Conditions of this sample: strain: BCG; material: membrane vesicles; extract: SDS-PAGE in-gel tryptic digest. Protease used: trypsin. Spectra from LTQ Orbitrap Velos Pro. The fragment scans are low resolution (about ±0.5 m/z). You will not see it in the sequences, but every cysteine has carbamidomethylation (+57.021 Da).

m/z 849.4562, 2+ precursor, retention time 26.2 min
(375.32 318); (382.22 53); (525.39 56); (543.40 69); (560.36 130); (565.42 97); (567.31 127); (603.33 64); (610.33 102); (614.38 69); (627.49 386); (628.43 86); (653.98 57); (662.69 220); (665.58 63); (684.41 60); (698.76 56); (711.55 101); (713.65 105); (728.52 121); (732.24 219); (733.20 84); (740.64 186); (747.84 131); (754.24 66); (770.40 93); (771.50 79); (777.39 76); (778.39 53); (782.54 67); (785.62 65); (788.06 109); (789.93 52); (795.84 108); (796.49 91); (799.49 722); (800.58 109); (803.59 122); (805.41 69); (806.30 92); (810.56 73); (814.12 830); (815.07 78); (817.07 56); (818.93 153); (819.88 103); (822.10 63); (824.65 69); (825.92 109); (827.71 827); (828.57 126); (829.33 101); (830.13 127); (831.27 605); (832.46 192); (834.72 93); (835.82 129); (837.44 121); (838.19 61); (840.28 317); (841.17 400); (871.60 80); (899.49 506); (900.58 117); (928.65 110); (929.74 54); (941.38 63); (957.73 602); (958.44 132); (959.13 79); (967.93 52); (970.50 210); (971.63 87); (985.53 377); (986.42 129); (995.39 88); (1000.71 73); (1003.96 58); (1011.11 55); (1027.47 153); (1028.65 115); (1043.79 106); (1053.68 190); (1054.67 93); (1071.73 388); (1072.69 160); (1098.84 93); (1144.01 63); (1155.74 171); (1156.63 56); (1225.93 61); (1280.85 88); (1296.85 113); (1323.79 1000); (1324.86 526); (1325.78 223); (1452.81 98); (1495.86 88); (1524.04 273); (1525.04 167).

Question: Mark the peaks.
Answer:
b3 375.32
b5-H2O 525.39
b5 543.40
y6-NH3 610.33
y6 627.49
y6 iso1 628.43
y14^2+ 662.69
y7-NH3 711.55
b7 713.65
y7 728.52
y15^2+ 740.64
b8 770.40
y8-NH3 782.54
y8 799.49
y8 iso1 800.58
y16^2+ 814.12
precursor-H2O^2+ 840.28
b9 899.49
b9 iso1 900.58
y9 928.65
y9 iso1 929.74
b10 970.50
b10 iso1 971.63
y10 985.53
y10 iso1 986.42
b11-H2O 1053.68
b11 1071.73
b11 iso1 1072.69
y11 1098.84
y12 1155.74
y12 iso1 1156.63
b13 1225.93
y14 1323.79
b15 1452.81
b16 1524.04
b16 iso1 1525.04

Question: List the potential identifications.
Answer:
#1 AFRPAGLGEATPGVQAR, probability 0.99

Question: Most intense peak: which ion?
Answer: The identity of the m/z 1323.79 peak is y14: the last 14 residues (PAGLGEATPGVQAR), charge 1+.